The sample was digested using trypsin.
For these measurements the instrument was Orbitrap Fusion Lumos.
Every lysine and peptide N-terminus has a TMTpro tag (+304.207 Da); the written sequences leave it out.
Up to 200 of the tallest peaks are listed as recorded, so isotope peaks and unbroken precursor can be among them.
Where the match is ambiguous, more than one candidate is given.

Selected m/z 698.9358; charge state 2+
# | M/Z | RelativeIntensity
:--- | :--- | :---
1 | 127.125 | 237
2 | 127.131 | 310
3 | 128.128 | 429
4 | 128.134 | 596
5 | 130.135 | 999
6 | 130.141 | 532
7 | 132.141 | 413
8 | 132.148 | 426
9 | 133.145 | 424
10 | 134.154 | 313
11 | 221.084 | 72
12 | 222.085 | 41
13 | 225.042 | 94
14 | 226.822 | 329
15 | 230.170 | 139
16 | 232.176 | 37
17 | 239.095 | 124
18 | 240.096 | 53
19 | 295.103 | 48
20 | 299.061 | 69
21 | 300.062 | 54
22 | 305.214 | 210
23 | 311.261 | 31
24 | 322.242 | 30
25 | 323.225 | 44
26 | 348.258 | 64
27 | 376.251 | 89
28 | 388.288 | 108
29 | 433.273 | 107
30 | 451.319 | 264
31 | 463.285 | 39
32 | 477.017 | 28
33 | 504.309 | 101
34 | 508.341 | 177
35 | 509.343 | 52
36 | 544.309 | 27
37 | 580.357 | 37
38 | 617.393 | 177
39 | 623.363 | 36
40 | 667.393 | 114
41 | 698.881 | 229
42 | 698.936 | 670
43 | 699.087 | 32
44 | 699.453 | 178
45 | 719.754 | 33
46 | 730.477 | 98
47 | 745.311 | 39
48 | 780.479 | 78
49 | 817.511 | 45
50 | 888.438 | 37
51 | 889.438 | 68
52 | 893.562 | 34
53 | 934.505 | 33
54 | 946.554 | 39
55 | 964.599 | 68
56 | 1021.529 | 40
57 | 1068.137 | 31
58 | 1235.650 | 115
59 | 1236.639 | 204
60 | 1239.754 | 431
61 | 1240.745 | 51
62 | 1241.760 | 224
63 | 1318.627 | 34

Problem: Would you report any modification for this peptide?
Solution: No, none.

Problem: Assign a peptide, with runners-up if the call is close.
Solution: QALLSEK
ID confidence: 0.99

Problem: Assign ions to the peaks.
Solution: 451.32 y1; 580.36 y2; 667.39 y3; 780.48 y4; 893.56 y5; 964.60 y6; 433.27 b1; 504.31 b2; 617.39 b3; 730.48 b4; 817.51 b5; 946.55 b6; 698.94 precursor++; 305.21 intact tag; 127.13 reporter; 127.13 reporter; 128.13 reporter; 128.13 reporter; 130.14 reporter; 130.14 reporter; 132.14 reporter; 132.15 reporter; 133.15 reporter; 134.15 reporter

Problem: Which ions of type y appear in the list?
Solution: y1, y2, y3, y4, y5 and y6.

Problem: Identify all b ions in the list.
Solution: b1, b2, b3, b4, b5 and b6.

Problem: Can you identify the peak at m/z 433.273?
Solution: It is b1 at m/z 433.273: the first residue (Q), charge 1+.